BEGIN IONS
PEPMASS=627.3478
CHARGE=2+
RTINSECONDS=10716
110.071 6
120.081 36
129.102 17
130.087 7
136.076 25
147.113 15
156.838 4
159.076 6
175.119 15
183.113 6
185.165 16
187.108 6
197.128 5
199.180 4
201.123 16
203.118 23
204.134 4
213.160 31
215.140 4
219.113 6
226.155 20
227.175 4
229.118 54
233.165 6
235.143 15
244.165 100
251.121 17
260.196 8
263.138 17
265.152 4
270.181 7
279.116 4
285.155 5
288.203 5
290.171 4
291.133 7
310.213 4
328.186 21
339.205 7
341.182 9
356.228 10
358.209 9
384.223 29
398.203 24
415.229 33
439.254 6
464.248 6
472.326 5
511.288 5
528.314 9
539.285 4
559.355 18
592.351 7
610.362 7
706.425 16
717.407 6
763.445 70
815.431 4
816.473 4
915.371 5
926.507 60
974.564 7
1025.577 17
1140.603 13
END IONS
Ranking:
#1 IDVYGFSALLR, 0.99
Monoisotopic mass: 1252.6816 Da
Share of listed intensity explained: 39%
Cleavages seen: 9 of 10
Source protein: Peflin (PEF1, A0A674HEP3)
Neutral mass: 1252.681 Da
Ion assignments: 120.081 (immonium F), 136.076 (immonium Y), 175.119 (y1), 201.123 (a2), 229.118 (b2), 288.203 (y2), 328.186 (b3), 472.326 (y4), 559.355 (y5), 706.425 (y6), 763.445 (y7), 926.507 (y8), 1025.577 (y9), 1140.603 (y10)

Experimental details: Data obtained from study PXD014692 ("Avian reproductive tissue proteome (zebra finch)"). Derived from Taeniopygia guttata. Conditions of this sample: run type: fraction series; extract: RIPA buffer protein extract, SDS-PAGE in-gel tryptic digest. Enzymatic digestion was performed using trypsin. The instrument in this experiment was Q Exactive; ions were fragmented by HCD.